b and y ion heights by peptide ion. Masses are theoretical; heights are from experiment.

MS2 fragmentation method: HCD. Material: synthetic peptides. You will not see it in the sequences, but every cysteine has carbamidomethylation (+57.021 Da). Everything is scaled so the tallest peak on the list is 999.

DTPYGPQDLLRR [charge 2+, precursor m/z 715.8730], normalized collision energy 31
175.119  79 y1;
449.267  26 y7++;
477.778  53 y8++;
557.388  118 y4;
559.309  39 y9++;
607.836  302 y10++;
658.359  999 y11++;
759.331  13 b7;
897.526  13 y7;
954.548  26 y8;
1256.627  26 b11

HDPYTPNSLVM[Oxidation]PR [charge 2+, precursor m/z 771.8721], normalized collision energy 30
253.093  999 b2;
272.172  20 y2;
419.207  10 y3;
465.247  20 y8++;
513.209  30 b4;
515.771  20 y9++;
518.276  10 y4;
614.257  50 b5;
645.829  70 y11++;
703.343  20 y12++;
718.392  10 y6;
929.487  250 y8;
1030.535  60 y9;
1193.598  30 y10;
1290.651  460 y11;
1405.678  30 y12

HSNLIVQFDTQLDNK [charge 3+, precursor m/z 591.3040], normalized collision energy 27
147.113  40 y1;
261.156  140 y2;
283.158  220 b5++;
332.692  210 b6++;
339.141  60 b3;
376.183  110 y3;
396.722  30 b7++;
452.225  639 b4;
470.256  30 b8++;
489.267  140 y4;
490.738  20 y8++;
554.767  30 y9++;
565.309  999 b5;
578.293  50 b10++;
604.301  30 y10++;
617.325  100 y5;
664.378  470 b6;
718.373  240 y6;
792.436  340 b7;
833.400  400 y7;
939.505  60 b8;
980.468  619 y8;
1108.527  170 y9;
1207.595  90 y10

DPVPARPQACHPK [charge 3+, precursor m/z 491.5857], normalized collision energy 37
147.113  110 y1;
213.087  370 b2;
244.166  669 y2;
312.155  90 b3;
381.224  40 y3;
497.256  30 y8++;
532.775  70 y9++;
541.255  20 y4;
581.301  999 y10++;
612.292  10 y5;
630.835  110 y11++;
837.404  80 y7

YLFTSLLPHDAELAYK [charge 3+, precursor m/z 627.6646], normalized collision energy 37
147.113  360 y1;
277.155  629 b2;
310.176  430 y2;
381.213  180 y3;
424.223  20 b3;
473.735  480 y8++;
494.297  170 y4;
522.261  579 y9++;
578.803  50 y10++;
623.340  80 y5;
678.862  20 y12++;
694.377  210 y6;
809.404  340 y7;
946.463  210 y8;
1043.516  999 y9;
1156.600  80 y10;
1269.684  20 y11;
1356.716  30 y12

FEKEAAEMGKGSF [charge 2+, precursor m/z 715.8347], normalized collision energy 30
166.086  250 y1;
253.118  120 y2;
277.118  360 b2;
405.213  80 b3;
438.235  230 y4;
495.256  539 y5;
534.256  559 b4;
577.779  999 y11++;
589.779  140 b11++;
605.293  230 b5;
626.297  390 y6;
633.295  500 b12++;
642.300  490 y12++;
676.330  190 b6;
755.339  310 y7;
805.373  180 b7;
826.376  450 y8;
897.413  569 y9;
936.413  140 b8;
993.435  140 b9;
1026.456  430 y10;
1121.530  90 b10;
1154.551  270 y11;
1265.583  110 b12

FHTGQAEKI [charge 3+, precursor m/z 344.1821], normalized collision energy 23
132.102  170 y1;
193.595  40 b3++;
222.106  30 b4++;
230.642  170 y4++;
260.197  689 y2;
285.135  999 b2;
286.135  310 b5++;
294.671  20 y5++;
386.182  290 b3;
389.239  649 y3;
443.204  420 b4;
460.277  859 y4;
642.299  40 b6;
771.342  20 b7

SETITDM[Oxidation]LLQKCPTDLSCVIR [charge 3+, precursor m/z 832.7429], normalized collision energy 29
175.119  140 y1;
217.082  529 b2;
288.203  60 y2;
318.130  390 b3;
387.271  50 y3;
431.214  70 b4;
530.776  150 y9++;
532.261  40 b5;
547.302  60 y4;
610.792  90 y10++;
634.334  230 y5;
638.826  30 b11++;
674.839  160 y11++;
738.869  70 y12++;
747.418  310 y6;
795.411  90 y13++;
851.953  70 y14++;
862.445  230 y7;
907.408  50 b8;
925.470  90 y15++;
963.493  160 y8;
982.984  150 y16++;
1020.492  40 b9;
1033.508  490 y17++;
1060.546  999 y9;
1090.050  150 y18++;
1140.573  200 y19++;
1148.550  40 b10;
1220.576  310 y10;
1348.671  100 y11;
1436.676  30 b12;
1476.730  90 y12;
1589.814  30 y13

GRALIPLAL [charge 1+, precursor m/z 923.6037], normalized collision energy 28
214.130  160 b2;
285.167  53 b3;
398.251  186 b4;
413.276  999 y4;
511.335  773 b5;
526.360  67 y5;
721.472  146 b7;
792.509  480 b8

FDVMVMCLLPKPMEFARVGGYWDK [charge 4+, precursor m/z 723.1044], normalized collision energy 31
147.113  280 y1;
262.140  160 y2;
263.103  999 b2;
362.171  410 b3;
363.166  100 y6++;
448.219  40 y3;
493.212  70 b4;
519.250  50 y13+++;
599.804  60 y10++;
668.304  30 y5;
723.032  120 y18+++;
725.325  40 y6;
766.713  280 y19+++;
778.372  569 y13++;
799.735  210 y20+++;
824.394  110 y7;
842.419  130 y14++;
843.416  330 y21+++;
876.438  90 y22+++;
876.759  180 b22+++;
890.946  899 y15++;
947.488  270 y16++;
980.495  50 y8;
1004.030  150 y17++;
1084.045  160 y18++;
1149.565  120 y19++;
1198.600  60 y10;
1555.736  170 y13

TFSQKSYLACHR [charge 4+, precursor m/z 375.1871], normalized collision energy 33
156.593  40 y2++;
175.119  719 y1;
236.608  80 y3++;
249.123  60 b2;
272.126  110 y4++;
312.178  260 y2;
328.668  90 y5++;
410.200  30 y6++;
417.208  20 y10+++;
453.716  60 y7++;
472.209  619 y3;
517.764  110 y8++;
543.246  999 y4;
625.309  40 y10++;
656.330  350 y5;
819.393  140 y6;
906.425  250 y7;
1034.520  40 y8

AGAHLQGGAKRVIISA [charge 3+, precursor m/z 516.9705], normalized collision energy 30
129.066  81 b2;
177.087  837 y2;
290.171  54 y3;
337.162  162 b4;
450.246  162 b5;
486.303  27 y10++;
524.294  81 b11++;
550.333  81 y11++;
573.828  162 b12++;
578.305  108 b6;
606.875  270 y12++;
630.370  999 b13++;
635.326  54 b7;
675.404  270 y13++;
686.912  972 b14++;
692.347  54 b8;
710.923  162 y14++;
730.428  378 b15++;
739.434  243 y15++

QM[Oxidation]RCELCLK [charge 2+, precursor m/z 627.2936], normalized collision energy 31
147.113  999 y1;
260.197  779 y2;
417.683  170 b6++;
420.228  480 y3;
497.699  350 b7++;
533.312  250 y4;
721.276  290 b5;
822.385  180 y6;
834.360  390 b6;
994.390  370 b7;
1107.474  270 b8

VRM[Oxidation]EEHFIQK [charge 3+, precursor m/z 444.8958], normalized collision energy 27
147.113  320 y1;
256.177  20 b2;
266.631  20 b4++;
268.166  20 y4++;
275.171  110 y2;
331.152  20 b5++;
336.695  210 y5++;
388.255  160 y3;
399.682  869 b6++;
401.216  120 y6++;
403.212  20 b3;
473.216  999 b7++;
529.758  500 b8++;
532.255  240 b4;
535.324  430 y4;
593.787  350 b9++;
661.297  230 b5;
672.383  80 y5;
798.356  220 b6;
945.425  50 b7;
1058.509  30 b8